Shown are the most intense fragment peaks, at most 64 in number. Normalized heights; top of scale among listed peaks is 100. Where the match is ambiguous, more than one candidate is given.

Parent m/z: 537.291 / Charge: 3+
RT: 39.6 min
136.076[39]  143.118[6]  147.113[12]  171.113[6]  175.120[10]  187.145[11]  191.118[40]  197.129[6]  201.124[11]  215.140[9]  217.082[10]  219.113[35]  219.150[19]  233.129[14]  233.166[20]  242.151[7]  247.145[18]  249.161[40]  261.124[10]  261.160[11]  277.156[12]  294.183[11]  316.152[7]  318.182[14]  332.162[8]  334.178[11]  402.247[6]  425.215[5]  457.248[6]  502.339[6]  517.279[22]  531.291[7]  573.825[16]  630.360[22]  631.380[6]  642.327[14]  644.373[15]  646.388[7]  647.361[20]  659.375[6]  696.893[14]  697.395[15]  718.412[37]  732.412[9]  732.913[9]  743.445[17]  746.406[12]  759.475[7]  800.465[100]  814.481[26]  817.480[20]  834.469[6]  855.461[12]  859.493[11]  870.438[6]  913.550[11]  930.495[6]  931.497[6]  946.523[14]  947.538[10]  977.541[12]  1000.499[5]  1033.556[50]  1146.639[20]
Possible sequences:
* KIQLQEDINAYFK: 0.90
Backbone bonds with an ion: 6 of 12 | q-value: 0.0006 | Precursor neutral mass: 1608.851 Da | Stretches of unproven order: K1-E6, N9-A10
Fragment assignments: 136.08 imm Y; 147.11 y1; 233.17 b4-H2O 2+; 277.16 y2-NH3; 294.18 y2; 457.25 y3; 531.29 prec-H2O 3+; 642.33 y5; 855.46 b7; 870.44 y7

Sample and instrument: Origin (species): Homo sapiens. The sample: strain: HEK-293T; material: cells; genotype: Flag empty vector; treatment: anti-Flag immunoprecipitation; time: 48 h after transfection; extract: Flag M2-agarose pull-down, SDS-PAGE. Proteins were subjected to digestion with trypsin. Fragmentation: HCD; instrument: Orbitrap Fusion Lumos.